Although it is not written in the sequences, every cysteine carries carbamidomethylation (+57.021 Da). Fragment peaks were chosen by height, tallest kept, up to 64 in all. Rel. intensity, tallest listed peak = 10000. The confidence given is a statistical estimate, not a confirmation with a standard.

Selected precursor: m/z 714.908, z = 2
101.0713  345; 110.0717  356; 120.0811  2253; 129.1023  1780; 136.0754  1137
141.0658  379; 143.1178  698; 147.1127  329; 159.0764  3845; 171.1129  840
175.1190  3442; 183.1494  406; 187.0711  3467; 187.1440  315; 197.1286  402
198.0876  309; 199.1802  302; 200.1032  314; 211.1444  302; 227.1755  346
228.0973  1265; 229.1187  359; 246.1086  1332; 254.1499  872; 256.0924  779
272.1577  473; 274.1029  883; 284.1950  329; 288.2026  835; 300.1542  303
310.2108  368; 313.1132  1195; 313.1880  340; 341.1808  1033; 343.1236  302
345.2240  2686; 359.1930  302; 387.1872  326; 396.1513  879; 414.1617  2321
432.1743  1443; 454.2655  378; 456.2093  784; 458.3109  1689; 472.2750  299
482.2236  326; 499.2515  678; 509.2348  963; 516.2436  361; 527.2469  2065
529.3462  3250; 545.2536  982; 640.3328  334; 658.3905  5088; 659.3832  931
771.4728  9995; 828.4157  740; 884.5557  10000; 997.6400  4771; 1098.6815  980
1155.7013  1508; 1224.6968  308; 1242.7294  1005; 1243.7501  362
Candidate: DASGTLLLEALGLR
How sure: confident
Mods: none
Theoretical neutral mass: 1427.7984 Da
Explained intensity: 77%
Cleavages seen: 12 of 13
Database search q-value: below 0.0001
Precursor neutral mass: 1427.801 Da
Residues whose order the peaks leave open: D1-A2
Identified fragments: [(143.1178, "internal-LG-CO"), (159.0764, "a2"), (171.1129, "internal-LG"), (175.1190, "y1"), (187.0711, "b2"), (199.1802, "internal-LL-CO"), (227.1755, "internal-LL"), (246.1086, "a3"), (254.1499, "internal-GTL-H2O"), (256.0924, "b3-H2O"), (272.1577, "internal-GTL"), (274.1029, "b3"), (284.1950, "internal-LGL"), (288.2026, "y2"), (313.1132, "b4-H2O"), (345.2240, "y3"), (359.1930, "internal-SGTL"), (414.1617, "b5-H2O"), (432.1743, "b5"), (458.3109, "y4"), (527.2469, "b6-H2O"), (529.3462, "y5"), (545.2536, "b6"), (640.3328, "b7-H2O"), (658.3905, "y6"), (771.4728, "y7"), (884.5557, "y8"), (997.6400, "y9"), (1098.6815, "y10"), (1155.7013, "y11"), (1242.7294, "y12")]

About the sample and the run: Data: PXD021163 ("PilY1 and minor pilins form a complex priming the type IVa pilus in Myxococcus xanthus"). Material from Myxococcus xanthus DK 1622 was analysed. Conditions of this sample: strain: DK1622 derivative. Protein cleavage by trypsin. Recorded on Q Exactive.